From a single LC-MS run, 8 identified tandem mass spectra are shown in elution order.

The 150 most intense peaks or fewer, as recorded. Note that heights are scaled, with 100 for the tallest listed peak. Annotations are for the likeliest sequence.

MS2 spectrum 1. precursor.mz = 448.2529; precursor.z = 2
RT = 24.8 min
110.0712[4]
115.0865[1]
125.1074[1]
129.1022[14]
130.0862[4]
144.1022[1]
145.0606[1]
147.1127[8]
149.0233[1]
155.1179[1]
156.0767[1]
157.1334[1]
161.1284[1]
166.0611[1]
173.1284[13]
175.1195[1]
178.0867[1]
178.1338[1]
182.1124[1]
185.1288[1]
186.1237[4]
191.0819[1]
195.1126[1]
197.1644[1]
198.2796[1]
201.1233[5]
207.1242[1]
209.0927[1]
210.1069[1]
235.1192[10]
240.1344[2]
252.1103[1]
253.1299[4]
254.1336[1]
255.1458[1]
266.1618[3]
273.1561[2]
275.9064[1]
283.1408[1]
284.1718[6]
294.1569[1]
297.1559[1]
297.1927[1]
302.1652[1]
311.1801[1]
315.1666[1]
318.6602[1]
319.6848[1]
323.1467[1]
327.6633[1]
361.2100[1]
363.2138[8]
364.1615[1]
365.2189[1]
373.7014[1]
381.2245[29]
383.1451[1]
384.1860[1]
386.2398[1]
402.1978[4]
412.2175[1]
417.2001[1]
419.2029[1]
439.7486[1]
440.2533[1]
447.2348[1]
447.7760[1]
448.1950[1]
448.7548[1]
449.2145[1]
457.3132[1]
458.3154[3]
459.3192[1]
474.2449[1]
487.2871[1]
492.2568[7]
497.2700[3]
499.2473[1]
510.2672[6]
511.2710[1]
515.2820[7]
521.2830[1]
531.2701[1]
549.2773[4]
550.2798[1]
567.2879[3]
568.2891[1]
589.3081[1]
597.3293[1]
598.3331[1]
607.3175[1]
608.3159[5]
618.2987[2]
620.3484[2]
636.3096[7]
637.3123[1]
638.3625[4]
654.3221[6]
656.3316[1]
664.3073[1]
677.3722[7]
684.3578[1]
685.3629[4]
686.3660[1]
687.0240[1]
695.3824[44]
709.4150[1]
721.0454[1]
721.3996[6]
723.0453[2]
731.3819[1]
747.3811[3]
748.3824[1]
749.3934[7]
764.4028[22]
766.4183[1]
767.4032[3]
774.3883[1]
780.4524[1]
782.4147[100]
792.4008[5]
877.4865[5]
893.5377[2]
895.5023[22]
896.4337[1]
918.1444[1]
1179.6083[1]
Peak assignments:
ion	m/z
y1	147.1127
y2	284.1718
y3	381.2245
y4	510.2672
y5	638.3625
y5²⁺	319.6848
y6	695.3824
y7	782.4147
b2	201.1233
b4	386.2398
b5	515.2820
b7	749.3934
y1-H2O	129.1022
y1-NH3	130.0862
y2-H2O	266.1618
y3-H2O	363.2138
y4-H2O	492.2568
y5-H2O	620.3484
y6-H2O	677.3722
y7-H2O	764.4028
b3-H2O	240.1344
b5-H2O	497.2700
b7-H2O	731.3819
a2	173.1284
a5	487.2871
a7	721.3996
precursor	895.5023
SG internal	145.0606
GK internal	186.1237
PH-CO internal	207.1242
PH internal	235.1192
SGK-H2O internal	255.1458
SGK internal	273.1561
GKE-H2O internal	297.1559
GKE internal	315.1666
EPH internal	364.1615
SGKE internal	402.1978
GKEP internal	412.2175
imm. H	110.0712
y4 13C	511.2710
Potential peptides:
1. LSGKEPHK	0.99

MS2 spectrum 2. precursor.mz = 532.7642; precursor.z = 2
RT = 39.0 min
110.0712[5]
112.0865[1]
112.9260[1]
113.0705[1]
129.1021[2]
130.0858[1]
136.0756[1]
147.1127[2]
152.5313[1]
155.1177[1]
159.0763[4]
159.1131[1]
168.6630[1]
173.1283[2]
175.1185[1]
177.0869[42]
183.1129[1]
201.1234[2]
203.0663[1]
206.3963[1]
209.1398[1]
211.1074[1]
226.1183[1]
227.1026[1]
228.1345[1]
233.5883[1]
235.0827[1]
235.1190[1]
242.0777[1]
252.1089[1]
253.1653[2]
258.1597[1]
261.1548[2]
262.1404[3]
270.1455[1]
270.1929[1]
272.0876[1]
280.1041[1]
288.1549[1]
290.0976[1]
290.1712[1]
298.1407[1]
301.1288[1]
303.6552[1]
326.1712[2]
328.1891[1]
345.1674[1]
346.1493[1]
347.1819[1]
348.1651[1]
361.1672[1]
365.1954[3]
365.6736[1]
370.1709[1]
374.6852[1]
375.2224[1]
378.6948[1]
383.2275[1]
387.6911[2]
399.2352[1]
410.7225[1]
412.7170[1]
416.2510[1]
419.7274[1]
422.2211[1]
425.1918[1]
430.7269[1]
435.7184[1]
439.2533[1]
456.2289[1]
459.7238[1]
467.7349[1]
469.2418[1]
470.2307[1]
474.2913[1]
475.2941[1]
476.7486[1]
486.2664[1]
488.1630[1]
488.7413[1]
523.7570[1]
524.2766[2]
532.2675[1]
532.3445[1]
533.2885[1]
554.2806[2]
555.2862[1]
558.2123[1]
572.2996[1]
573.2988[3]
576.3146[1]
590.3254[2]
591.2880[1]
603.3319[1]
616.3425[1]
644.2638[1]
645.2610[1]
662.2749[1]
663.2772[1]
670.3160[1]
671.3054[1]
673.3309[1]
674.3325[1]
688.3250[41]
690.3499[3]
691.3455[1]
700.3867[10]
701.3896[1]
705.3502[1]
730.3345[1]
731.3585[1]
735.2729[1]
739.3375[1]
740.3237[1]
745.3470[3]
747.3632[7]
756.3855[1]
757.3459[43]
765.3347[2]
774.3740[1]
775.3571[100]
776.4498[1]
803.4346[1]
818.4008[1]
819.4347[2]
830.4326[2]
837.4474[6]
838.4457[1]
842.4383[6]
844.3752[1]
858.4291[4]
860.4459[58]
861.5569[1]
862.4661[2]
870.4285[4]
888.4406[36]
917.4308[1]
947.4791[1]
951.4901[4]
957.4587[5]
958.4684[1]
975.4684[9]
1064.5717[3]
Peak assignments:
ion	m/z
y2	177.0869
y3	290.1712
b2	270.1929
b3	399.2352
b4	486.2664
b5	573.2988
b6	688.3250
b7	775.3571
b8	888.4406
b9	975.4684
y2-H2O	159.0763
b2-NH3	253.1653
b4-NH3	469.2418
b6-H2O	670.3160
b6-NH3	671.3054
b7-H2O	757.3459
b8-H2O	870.4285
b8-H2O²⁺	435.7184
b9-H2O	957.4587
a7	747.3632
a8	860.4459
a9	947.4791
precursor-H2O²⁺	523.7570
SI-CO internal	173.1283
SI-H2O internal	183.1129
SI internal	201.1234
SD internal	203.0663
SIS-H2O internal	270.1455
SSD-H2O internal	272.0876
SIS internal	288.1549
SSD internal	290.0976
imm. R-NH3	112.0865
b9-H2O 13C	958.4684
Potential peptides:
1. IRESSDSISA	0.99

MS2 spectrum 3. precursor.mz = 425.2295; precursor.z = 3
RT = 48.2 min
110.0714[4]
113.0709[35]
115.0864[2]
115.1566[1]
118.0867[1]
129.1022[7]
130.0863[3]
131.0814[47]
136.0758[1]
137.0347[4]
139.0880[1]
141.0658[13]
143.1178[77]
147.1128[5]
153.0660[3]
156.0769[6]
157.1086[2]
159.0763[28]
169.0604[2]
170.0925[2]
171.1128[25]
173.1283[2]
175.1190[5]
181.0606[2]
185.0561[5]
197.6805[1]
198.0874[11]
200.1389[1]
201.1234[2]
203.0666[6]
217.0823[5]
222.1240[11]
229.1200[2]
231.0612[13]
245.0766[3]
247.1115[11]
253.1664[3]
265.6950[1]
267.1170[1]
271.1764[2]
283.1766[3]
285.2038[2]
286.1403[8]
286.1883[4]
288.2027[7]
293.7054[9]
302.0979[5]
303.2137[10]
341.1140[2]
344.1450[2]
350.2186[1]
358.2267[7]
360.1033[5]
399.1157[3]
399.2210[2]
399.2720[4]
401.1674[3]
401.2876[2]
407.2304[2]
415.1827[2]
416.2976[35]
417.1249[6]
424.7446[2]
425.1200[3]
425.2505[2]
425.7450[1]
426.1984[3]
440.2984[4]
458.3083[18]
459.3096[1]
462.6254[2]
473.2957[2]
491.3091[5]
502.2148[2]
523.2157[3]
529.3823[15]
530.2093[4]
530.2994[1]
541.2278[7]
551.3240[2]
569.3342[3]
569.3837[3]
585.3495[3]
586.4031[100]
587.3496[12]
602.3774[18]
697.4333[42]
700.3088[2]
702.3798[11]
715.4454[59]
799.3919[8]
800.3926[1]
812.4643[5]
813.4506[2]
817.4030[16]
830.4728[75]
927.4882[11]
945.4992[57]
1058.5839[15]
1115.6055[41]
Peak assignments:
ion	m/z
y1	147.1128
y2	303.2137
y3	416.2976
y4	529.3823
y5	586.4031
y5²⁺	293.7054
y6	715.4454
y6²⁺	358.2267
y7	830.4728
y8	945.4992
y9	1058.5839
y10	1115.6055
b2	159.0763
y1-H2O	129.1022
y1-NH3	130.0863
y2-H2O	285.2038
y2-NH3	286.1883
y3-NH3	399.2720
y3-NH3²⁺	200.1389
y6-H2O	697.4333
y7-H2O	812.4643
y7-NH3	813.4506
y7-NH3²⁺	407.2304
y8-H2O	927.4882
b2-H2O	141.0658
b3-H2O	198.0874
b6-H2O	541.2278
a2	131.0814
GL-CO internal	143.1178
GL internal	171.1128
LD-CO internal	201.1234
DD-CO internal	203.0666
DE-CO internal	217.0823
LD internal	229.1200
DD internal	231.0612
DE internal	245.0766
GLD internal	286.1403
DEG internal	302.0979
LDD internal	344.1450
DDE internal	360.1033
GLDD internal	401.1674
DEGL internal	415.1827
DDEG internal	417.1249
GLIR internal	440.2984
Potential peptides:
1. GTGLDDEGLIRK	0.99

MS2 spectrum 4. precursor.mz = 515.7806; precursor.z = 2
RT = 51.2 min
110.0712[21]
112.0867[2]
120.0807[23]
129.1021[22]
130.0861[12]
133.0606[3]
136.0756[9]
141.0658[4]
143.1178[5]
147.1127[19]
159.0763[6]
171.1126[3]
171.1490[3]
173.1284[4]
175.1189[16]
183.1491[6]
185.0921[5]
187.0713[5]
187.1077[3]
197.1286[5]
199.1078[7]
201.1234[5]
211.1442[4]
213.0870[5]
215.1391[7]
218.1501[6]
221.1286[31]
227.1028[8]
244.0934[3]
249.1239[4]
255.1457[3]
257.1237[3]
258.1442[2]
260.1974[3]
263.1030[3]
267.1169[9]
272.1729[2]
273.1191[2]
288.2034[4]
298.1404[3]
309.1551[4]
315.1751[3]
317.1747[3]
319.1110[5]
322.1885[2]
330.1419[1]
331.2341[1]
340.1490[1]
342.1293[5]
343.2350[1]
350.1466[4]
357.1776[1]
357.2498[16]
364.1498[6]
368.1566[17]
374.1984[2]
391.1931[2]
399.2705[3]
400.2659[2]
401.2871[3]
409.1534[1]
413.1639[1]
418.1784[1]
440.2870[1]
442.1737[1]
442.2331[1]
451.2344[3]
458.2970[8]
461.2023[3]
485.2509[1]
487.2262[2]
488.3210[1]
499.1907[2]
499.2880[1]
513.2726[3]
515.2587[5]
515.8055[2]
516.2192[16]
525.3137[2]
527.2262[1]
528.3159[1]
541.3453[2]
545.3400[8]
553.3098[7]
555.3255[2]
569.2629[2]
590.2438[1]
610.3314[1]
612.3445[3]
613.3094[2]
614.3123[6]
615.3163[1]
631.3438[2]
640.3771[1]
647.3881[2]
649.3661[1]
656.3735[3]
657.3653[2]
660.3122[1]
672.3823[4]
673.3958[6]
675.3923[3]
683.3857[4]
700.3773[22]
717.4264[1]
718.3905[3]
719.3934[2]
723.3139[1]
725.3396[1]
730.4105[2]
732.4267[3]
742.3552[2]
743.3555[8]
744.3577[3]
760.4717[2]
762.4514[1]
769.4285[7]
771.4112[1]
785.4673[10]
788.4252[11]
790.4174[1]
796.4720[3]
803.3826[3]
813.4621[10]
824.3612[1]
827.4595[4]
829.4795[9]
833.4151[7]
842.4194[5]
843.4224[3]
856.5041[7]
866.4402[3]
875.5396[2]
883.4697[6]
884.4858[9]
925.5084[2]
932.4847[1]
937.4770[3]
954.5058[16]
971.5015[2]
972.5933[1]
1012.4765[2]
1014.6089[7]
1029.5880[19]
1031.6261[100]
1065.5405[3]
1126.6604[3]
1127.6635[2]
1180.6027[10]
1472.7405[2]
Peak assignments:
ion	m/z
y1	175.1189
y2	288.2034
y3	401.2871
y4	488.3210
y5	545.3400
y6	673.3958
y7	788.4252
b7	743.3555
y5-NH3	528.3159
y6-NH3	656.3735
y8-NH3	884.4858
b3-H2O	340.1490
b7-H2O	725.3396
a2	215.1391
imm. R-NH3	112.0867
b7 13C	744.3577
Potential peptides:
1. EIDQGSLLR	0.90

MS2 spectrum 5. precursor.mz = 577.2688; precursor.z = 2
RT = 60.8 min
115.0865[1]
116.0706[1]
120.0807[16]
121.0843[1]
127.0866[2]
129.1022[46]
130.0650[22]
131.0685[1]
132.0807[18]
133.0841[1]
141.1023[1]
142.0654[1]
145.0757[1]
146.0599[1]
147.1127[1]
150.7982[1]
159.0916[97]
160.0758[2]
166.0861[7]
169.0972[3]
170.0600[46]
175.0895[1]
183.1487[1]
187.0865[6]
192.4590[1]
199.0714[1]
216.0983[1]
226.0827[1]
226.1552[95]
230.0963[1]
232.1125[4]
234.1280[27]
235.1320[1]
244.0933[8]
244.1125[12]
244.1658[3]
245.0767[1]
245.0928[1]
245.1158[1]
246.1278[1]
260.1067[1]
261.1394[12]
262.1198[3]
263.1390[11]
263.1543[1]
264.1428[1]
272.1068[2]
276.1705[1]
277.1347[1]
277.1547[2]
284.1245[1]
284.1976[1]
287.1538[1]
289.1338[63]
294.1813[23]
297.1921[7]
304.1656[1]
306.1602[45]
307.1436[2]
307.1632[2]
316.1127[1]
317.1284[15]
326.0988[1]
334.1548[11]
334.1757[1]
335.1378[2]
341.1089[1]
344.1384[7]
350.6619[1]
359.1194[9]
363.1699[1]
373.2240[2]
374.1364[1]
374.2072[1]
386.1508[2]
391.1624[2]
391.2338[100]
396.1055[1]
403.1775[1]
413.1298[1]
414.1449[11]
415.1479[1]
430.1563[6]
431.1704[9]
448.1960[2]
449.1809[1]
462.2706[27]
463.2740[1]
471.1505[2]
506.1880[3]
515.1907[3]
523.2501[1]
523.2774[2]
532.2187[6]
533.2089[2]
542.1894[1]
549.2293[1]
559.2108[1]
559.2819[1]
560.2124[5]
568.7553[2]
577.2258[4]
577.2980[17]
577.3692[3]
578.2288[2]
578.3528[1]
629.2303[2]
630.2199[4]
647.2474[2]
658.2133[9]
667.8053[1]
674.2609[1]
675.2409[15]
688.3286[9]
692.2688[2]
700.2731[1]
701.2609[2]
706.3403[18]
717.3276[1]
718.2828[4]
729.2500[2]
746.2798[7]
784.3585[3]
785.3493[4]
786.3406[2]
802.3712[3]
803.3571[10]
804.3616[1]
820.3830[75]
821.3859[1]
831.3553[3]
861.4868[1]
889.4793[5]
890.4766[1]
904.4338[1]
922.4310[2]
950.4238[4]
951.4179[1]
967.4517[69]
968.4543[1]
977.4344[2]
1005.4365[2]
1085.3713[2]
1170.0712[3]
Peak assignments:
ion	m/z
y1	166.0861
y2	294.1813
y3	391.2338
y4	462.2706
y6	706.3403
y7	820.3830
y8	967.4517
b2	334.1548
b3	448.1960
b5	692.2688
y2-H2O	276.1705
y2-NH3	277.1547
y3-H2O	373.2240
y3-NH3	374.2072
y5-H2O	559.2819
y6-H2O	688.3286
y7-H2O	802.3712
y7-NH3	803.3571
y8-NH3	950.4238
b3-NH3	431.1704
b4-NH3	560.2124
b5-H2O	674.2609
b5-NH3	675.2409
b6-NH3	746.2798
a2	306.1602
precursor-NH3²⁺	568.7553
AP-CO internal	141.1023
AP internal	169.0972
NE-CO internal	216.0983
NE-H2O internal	226.0827
PK internal	226.1552
NE internal	244.0933
ED internal	245.0767
FN internal	262.1198
DAP internal	284.1245
APK internal	297.1921
EDA internal	316.1127
NED-H2O internal	341.1089
NED internal	359.1194
FNE internal	391.1624
NEDA internal	430.1563
FNED internal	506.1880
imm. F	120.0807
imm. W	159.0916
imm. F 13C	121.0843
a2 13C	307.1632
y4 13C	463.2740
y7-NH3 13C	804.3616
y7 13C	821.3859
y8 13C	968.4543
Potential peptides:
1. WFNEDAPKF	0.99

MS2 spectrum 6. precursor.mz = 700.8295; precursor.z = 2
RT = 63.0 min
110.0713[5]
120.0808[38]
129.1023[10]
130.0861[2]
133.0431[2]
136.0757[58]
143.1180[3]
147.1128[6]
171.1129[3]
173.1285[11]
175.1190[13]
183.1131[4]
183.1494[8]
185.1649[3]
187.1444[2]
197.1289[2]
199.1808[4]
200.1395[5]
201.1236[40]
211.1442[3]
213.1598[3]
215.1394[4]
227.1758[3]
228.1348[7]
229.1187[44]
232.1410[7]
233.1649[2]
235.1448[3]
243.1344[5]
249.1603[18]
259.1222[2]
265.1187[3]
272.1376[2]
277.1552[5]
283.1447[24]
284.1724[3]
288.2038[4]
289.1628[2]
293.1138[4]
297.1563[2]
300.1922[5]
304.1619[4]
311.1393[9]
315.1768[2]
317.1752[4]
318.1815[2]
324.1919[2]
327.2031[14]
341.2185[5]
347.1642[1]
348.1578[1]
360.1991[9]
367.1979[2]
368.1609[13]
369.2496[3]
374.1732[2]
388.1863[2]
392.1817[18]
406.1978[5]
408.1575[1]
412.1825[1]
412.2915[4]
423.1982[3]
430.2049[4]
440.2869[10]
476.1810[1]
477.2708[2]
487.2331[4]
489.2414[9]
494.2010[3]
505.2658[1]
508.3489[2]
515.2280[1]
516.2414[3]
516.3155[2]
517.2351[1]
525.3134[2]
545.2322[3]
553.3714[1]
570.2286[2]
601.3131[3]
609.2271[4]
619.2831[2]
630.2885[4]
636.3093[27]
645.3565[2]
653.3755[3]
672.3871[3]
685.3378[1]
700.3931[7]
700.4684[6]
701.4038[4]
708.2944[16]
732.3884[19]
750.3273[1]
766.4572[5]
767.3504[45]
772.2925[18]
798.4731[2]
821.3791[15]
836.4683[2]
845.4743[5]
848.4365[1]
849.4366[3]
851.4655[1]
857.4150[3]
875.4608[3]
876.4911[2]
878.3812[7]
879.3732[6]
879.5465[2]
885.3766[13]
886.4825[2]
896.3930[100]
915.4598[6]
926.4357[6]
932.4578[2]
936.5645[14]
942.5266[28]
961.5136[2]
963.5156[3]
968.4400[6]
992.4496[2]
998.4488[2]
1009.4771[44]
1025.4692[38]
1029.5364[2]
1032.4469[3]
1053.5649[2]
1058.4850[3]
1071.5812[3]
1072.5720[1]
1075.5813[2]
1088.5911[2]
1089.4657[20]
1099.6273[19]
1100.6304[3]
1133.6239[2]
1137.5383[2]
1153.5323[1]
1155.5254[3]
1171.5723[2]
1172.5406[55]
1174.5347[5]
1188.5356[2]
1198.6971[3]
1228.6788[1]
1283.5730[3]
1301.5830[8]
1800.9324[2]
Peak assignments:
ion	m/z
y1	175.1190
y2	289.1628
y3	360.1991
y4	489.2414
y5	636.3093
y6	767.3504
y7	896.3930
y8	1009.4771
y9	1172.5406
y10	1301.5830
b2	229.1187
b3	392.1817
b4	505.2658
y2-NH3	272.1376
y5-NH3	619.2831
y6-NH3	750.3273
y7-H2O	878.3812
y7-NH3	879.3732
y8-NH3	992.4496
y10-H2O	1283.5730
b3-H2O	374.1732
a2	201.1236
a4	477.2708
IE-CO internal	215.1394
IE internal	243.1344
YI-CO internal	249.1603
EY-CO internal	265.1187
YI internal	277.1552
EY internal	293.1138
FEA internal	348.1578
EYI-H2O internal	388.1863
EYI internal	406.1978
EMF internal	408.1575
imm. F	120.0808
imm. Y	136.0757
Potential peptides:
1. VEYIEMFEANR	0.99
Further peaks fit a co-eluting peptide: FYGFIYDM[Oxidation]DGR, charge 2, m/z 700.31; its peaks: y2 232.1410, b2 311.1393, b3 368.1609, y4 494.2010, b4 515.2280, y5 609.2271, y6 772.2925, y7 885.3766, y8 1032.4469, y9 1089.4657

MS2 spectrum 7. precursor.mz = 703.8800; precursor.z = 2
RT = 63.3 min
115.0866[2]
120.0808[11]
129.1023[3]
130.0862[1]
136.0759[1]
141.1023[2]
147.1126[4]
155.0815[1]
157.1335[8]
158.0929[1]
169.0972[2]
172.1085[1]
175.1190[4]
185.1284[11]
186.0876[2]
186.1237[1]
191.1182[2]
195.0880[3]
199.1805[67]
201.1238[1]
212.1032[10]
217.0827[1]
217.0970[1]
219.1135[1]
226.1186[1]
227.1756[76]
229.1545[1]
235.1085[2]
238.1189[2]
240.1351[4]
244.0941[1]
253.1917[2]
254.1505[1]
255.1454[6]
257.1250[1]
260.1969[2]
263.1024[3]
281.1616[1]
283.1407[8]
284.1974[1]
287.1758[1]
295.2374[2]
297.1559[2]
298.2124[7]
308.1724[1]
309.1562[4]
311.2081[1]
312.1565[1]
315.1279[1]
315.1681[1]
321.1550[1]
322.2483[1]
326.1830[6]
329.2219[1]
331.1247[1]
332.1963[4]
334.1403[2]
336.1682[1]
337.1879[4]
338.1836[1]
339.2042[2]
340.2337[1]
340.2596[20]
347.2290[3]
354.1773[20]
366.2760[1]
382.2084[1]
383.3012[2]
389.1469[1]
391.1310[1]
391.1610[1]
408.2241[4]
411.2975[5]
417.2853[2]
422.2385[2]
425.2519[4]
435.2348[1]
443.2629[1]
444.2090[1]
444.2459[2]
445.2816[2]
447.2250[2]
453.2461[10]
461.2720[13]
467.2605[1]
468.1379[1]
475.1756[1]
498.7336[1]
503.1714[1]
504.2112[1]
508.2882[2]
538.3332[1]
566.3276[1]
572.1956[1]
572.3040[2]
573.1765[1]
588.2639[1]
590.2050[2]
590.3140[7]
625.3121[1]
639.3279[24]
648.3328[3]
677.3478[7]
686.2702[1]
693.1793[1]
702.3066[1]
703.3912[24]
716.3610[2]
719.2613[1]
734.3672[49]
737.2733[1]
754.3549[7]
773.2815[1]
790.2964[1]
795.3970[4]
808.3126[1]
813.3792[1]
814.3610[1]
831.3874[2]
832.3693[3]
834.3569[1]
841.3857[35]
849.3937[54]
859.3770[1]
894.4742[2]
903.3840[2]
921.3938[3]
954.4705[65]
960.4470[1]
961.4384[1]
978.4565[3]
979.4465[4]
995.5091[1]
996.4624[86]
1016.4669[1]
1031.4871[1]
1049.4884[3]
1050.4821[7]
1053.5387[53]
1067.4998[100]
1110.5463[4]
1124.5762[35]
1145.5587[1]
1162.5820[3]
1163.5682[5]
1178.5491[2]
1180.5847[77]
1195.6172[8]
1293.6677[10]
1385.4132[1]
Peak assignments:
ion	m/z
y1	147.1126
y2	260.1969
y3	347.2290
y4	461.2720
y5	590.3140
y6	677.3478
y7	734.3672
y8	849.3937
y9	996.4624
y9²⁺	498.7336
y10	1067.4998
y11	1180.5847
y12	1293.6677
b2	227.1756
b3	340.2596
b4	411.2975
y1-H2O	129.1023
y1-NH3	130.0862
y3-H2O	329.2219
y4-H2O	443.2629
y4-NH3	444.2459
y5-H2O	572.3040
y7-H2O	716.3610
y8-H2O	831.3874
y8-NH3	832.3693
y9-H2O	978.4565
y10-H2O	1049.4884
y10-NH3	1050.4821
y11-H2O	1162.5820
y11-NH3	1163.5682
b3-H2O	322.2483
a2	199.1805
a4	383.3012
LA-CO internal	157.1335
LA internal	185.1284
AF-CO internal	191.1182
SL internal	201.1238
SE internal	217.0827
AF internal	219.1135
FD-CO internal	235.1085
EN internal	244.0941
FD internal	263.1024
NSL-H2O internal	297.1559
LLA internal	298.2124
NSL internal	315.1681
SEN internal	331.1247
LAF internal	332.1963
AFD internal	334.1403
AFDG internal	391.1610
ENSL internal	444.2090
LLAF internal	445.2816
LAFD internal	447.2250
imm. F	120.0808
Potential peptides:
1. ILLAFDGSENSLK	0.99
Further peaks fit a co-eluting peptide: GGPAAVISDMGIYR, charge 2, m/z 703.86; its peaks: y1 175.1190, b3 212.1032, b4 283.1407, y2 338.1836, b5 354.1773, b6 453.2461, y4 508.2882, b7 566.3276, y5 639.3279, y6 754.3549, y7 841.3857, y8 954.4705, y9 1053.5387, y10 1124.5762, y11 1195.6172

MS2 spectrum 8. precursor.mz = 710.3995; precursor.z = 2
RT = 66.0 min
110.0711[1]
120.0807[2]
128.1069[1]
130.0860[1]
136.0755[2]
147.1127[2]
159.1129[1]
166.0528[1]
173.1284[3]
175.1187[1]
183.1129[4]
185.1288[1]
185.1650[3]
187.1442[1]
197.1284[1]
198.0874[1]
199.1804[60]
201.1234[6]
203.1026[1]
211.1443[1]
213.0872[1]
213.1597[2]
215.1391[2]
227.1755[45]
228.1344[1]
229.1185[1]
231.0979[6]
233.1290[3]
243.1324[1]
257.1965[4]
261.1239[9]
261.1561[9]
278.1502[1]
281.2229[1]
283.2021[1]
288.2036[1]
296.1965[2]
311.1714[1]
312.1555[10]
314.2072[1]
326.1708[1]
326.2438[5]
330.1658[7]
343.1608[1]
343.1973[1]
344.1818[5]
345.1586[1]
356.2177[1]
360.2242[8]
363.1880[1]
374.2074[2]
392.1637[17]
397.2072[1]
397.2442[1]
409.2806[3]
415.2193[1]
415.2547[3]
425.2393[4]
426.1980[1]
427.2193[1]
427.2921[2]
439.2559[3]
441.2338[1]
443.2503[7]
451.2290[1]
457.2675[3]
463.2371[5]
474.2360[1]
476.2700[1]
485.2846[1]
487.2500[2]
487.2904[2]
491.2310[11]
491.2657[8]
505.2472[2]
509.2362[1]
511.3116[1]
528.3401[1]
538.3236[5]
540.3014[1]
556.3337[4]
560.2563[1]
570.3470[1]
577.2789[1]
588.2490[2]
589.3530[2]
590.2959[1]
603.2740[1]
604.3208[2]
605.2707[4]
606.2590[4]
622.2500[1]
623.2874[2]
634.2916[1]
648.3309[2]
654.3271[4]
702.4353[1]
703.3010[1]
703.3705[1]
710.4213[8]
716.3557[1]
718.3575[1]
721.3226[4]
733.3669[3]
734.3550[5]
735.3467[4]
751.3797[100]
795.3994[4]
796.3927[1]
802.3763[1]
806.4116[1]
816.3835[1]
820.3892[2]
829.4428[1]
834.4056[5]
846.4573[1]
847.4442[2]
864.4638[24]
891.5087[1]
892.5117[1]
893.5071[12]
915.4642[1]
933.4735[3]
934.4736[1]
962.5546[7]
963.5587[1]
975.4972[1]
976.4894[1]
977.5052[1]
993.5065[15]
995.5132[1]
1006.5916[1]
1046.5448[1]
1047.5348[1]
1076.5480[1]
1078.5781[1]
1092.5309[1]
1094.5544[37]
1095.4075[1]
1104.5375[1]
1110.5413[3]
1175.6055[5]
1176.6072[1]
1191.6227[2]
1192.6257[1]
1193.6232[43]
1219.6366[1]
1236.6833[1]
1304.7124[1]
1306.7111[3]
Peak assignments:
ion	m/z
y1	147.1127
y2	261.1561
y3	360.2242
y4	491.2657
y5	654.3271
y6	751.3797
y7	864.4638
y8	993.5065
y9	1094.5544
y10	1193.6232
y11	1306.7111
b2	227.1755
b3	326.2438
b4	427.2921
b5	556.3337
y1-NH3	130.0860
y3-NH3	343.1973
y4-NH3	474.2360
y6-NH3	734.3550
y7-NH3	847.4442
y8-H2O	975.4972
y9-H2O	1076.5480
y10-H2O	1175.6055
b4-H2O	409.2806
b5-H2O	538.3236
a2	199.1804
a5	528.3401
VT-CO internal	173.1284
VT-H2O internal	183.1129
IV-CO internal	185.1650
VT internal	201.1234
TE-CO internal	203.1026
IP internal	211.1443
TE-H2O internal	213.0872
IV internal	213.1597
EI-CO internal	215.1391
TE internal	231.0979
PY-CO internal	233.1290
EI internal	243.1324
PY internal	261.1239
IVT-H2O internal	296.1965
VTE-H2O internal	312.1555
IVT internal	314.2072
TEI-H2O internal	326.1708
VTE internal	330.1658
TEI internal	344.1818
MVN internal	345.1586
IPY internal	374.2074
PYM internal	392.1637
TEIP internal	441.2338
IVTE internal	443.2503
PYMV internal	491.2310
IPYM internal	505.2472
PYMVN internal	605.2707
imm. Y	136.0755
y10-H2O 13C	1176.6072
Potential peptides:
1. IIVTEIPYMVNK	0.99

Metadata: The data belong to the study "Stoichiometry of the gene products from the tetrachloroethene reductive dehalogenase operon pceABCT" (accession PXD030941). Digestion of the proteins employed trypsin. Instrument: Orbitrap Exploris 480.